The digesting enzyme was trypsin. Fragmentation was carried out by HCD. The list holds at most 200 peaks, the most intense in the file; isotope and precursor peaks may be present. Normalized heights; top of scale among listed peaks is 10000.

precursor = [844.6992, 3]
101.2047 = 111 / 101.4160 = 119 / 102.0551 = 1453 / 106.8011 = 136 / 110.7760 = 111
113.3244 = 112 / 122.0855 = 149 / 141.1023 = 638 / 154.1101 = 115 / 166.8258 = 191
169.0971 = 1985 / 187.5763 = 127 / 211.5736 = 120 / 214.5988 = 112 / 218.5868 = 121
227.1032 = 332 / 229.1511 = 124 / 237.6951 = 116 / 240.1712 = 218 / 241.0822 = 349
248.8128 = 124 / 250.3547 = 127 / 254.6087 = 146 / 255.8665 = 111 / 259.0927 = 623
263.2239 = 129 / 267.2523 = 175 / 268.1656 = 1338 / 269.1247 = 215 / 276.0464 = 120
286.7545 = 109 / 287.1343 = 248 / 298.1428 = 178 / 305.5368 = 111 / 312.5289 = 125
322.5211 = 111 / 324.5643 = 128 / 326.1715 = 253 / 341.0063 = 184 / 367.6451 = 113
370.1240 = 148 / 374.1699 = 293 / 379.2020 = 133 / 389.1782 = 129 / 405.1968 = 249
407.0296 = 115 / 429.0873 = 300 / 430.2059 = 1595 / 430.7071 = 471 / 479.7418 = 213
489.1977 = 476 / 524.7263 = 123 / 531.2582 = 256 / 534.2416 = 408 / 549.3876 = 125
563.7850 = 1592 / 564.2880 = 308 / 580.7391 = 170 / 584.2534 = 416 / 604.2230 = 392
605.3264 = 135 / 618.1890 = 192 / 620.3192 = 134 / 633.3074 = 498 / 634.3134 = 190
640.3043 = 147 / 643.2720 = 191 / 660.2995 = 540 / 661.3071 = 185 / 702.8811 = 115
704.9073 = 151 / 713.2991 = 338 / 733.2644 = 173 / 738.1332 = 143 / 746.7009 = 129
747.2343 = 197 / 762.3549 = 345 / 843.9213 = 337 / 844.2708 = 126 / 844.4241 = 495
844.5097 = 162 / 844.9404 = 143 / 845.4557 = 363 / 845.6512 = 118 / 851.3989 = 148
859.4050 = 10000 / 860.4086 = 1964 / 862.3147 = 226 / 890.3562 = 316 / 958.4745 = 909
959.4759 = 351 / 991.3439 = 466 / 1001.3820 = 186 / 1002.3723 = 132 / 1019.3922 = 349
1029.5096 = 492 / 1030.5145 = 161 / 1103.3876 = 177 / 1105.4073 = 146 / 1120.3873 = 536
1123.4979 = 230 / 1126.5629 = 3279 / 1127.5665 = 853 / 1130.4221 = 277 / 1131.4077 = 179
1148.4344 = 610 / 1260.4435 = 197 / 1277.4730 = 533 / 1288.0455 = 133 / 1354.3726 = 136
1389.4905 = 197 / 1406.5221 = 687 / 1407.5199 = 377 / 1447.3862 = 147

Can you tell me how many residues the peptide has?
The peptide is 22 residues long.

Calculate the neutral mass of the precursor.
2531.076 Da, where the mass equals 3 times (m/z − 1.00728).

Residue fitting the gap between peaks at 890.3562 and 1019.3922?
They sit 129.0360 apart, and that matches glutamate (E) (residue mass 129.0426).

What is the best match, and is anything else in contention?
ATNPFEDDEEEEPAVPEVEEEK (0.99)

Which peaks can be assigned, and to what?
102.0551: Imm-E; 141.1023: int(PA-28); 169.0971: int(PA); 227.1032: int(EP); 241.0822: int(EE-18); 259.0927: int(EE); 268.1656: int(PAV); 269.1247: b_3-18; 287.1343: b_3; 326.1715: int(VPE); 374.1699: int(PFE); 405.1968: y_3; 430.2059: y_7(2+); 430.7071: y_7(2+) isotope; 479.7418: y_8(2+); 489.1977: int(PFED); 531.2582: b_5; 534.2416: y_4; 563.7850: y_10(2+); 564.2880: y_10(2+) isotope; 584.2534: int(PEVEE); 604.2230: int(PFEDD); 633.3074: y_5; 634.3134: y_5 isotope; 643.2720: b_6-17; 660.2995: b_6; 661.3071: b_6 isotope; 713.2991: int(PEVEEE); 733.2644: int(PFEDDE); 762.3549: y_6; 859.4050: y_7; 860.4086: y_7 isotope; 890.3562: b_8; 958.4745: y_8; 959.4759: y_8 isotope; 1001.3820: b_9-18; 1002.3723: b_9-17; 1019.3922: b_9; 1029.5096: y_9; 1030.5145: y_9 isotope; 1123.4979: y_19(2+); 1126.5629: y_10; 1127.5665: y_10 isotope; 1130.4221: b_10-18; 1131.4077: b_10-17; 1148.4344: b_10; 1260.4435: b_11-17; 1277.4730: b_11; 1389.4905: b_12-17; 1406.5221: b_12; 1407.5199: b_12 isotope

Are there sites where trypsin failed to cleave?
Zero missed sites.

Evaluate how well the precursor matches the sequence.
The theoretical value, m/z 844.6976, yields a relative error of +1.8 ppm.